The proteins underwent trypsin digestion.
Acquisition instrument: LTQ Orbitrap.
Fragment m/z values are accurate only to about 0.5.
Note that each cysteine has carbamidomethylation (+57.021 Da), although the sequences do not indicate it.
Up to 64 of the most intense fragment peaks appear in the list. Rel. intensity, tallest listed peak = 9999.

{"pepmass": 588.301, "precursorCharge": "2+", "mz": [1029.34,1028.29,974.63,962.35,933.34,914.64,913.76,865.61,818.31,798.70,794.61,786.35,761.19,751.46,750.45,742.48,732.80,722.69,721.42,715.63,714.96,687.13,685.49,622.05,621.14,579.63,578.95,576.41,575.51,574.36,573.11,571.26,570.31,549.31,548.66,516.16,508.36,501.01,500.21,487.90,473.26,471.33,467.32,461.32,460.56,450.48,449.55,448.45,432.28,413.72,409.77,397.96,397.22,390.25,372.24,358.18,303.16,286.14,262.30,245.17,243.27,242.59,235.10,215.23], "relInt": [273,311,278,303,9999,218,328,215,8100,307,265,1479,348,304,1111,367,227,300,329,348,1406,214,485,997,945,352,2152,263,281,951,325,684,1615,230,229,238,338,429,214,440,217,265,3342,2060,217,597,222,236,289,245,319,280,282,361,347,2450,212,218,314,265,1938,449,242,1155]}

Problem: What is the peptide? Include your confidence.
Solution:
- LEDPFLAQDK	confident, 99%

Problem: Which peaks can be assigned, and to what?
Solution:
* 215.23 = a2
* 243.27 = b2
* 245.17 = y2-NH3
* 262.30 = y2
* 358.18 = b3
* 372.24 = y3-H2O
* 390.25 = y3
* 461.32 = y4
* 467.32 = y8 2+
* 574.36 = y5
* 575.51 = y5 isotope
* 721.42 = y6
* 786.35 = b7
* 818.31 = y7
* 933.34 = y8

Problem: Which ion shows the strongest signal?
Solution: The ion y8 gives the peak at m/z 933.34; it corresponds to the last 8 residues (DPFLAQDK), charge 1+.

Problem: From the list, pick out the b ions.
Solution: b2, b3 and b7.

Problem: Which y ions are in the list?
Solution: y2, y3, y4, y5, y6, y7 and y8.

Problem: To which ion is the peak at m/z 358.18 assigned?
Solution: m/z 358.18: b3, the first 3 residues (LED), charge 1+.